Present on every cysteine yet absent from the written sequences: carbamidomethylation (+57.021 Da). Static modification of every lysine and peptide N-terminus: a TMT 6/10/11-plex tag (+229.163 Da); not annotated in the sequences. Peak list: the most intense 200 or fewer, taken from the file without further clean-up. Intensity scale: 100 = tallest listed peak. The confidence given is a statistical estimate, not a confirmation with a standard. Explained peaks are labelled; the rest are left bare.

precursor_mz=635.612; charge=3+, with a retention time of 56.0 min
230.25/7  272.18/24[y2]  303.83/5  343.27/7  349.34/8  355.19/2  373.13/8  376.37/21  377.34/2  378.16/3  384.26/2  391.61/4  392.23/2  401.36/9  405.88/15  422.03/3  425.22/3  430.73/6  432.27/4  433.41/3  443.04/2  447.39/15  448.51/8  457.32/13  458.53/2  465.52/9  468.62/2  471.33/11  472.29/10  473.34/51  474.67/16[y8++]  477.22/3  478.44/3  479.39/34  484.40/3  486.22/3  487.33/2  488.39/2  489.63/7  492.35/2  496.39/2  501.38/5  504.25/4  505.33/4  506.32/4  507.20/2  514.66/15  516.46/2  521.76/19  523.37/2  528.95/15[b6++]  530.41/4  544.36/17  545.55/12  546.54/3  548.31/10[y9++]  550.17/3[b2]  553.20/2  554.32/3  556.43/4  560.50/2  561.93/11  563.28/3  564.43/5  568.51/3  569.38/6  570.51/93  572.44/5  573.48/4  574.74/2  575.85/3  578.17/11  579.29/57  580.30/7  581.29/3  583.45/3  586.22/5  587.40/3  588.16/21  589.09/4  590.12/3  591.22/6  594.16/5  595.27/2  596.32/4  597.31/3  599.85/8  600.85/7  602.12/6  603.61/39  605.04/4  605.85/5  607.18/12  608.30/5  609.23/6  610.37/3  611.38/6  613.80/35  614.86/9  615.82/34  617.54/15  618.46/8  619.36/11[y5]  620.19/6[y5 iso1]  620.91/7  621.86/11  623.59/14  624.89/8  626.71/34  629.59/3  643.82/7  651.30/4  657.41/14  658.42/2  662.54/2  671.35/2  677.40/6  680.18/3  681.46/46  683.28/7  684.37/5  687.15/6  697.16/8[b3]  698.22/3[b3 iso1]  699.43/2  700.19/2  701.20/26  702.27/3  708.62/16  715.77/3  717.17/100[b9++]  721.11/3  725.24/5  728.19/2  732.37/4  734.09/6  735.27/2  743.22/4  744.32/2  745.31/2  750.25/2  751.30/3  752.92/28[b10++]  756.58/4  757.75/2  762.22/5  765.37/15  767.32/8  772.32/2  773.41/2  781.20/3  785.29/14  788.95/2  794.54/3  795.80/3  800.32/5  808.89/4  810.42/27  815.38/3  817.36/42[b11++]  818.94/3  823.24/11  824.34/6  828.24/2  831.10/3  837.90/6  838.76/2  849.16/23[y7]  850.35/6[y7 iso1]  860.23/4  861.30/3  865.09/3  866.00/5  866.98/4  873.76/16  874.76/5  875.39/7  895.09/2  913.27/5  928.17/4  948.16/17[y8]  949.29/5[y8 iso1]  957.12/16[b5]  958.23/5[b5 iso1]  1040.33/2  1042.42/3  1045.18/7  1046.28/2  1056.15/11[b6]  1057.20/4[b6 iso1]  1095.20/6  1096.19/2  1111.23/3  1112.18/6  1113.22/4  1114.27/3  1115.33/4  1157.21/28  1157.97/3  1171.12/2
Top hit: CCM[Oxidation]LFVDDM[Oxidation]AEPR
Reliability: near certain
PTMs: oxidation on M3 and oxidation on M9
Theoretical neutral mass: 1903.8140 Da
Backbone bonds with an ion: 9 of 12
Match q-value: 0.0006
From protein: Cell cycle and apoptosis regulator protein 2 (CCAR2, Q8N163)
Taxon: Homo sapiens
Measured neutral mass: 1903.814 Da

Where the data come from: The sample was obtained from Homo sapiens. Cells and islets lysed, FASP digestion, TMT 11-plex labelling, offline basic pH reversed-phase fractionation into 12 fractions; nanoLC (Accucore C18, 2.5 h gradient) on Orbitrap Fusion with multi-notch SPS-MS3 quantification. Sample conditions: run type: fraction series; material: hiPSC-derived pancreatic endocrine cells and adult pancreatic islets (mixed in TMT pool); extract: basic pH reversed-phase peptide fraction. enzyme=trypsin. Which instrument and fragmentation? Orbitrap Fusion and CID. Expect fragment mass errors of up to 0.5 m/z.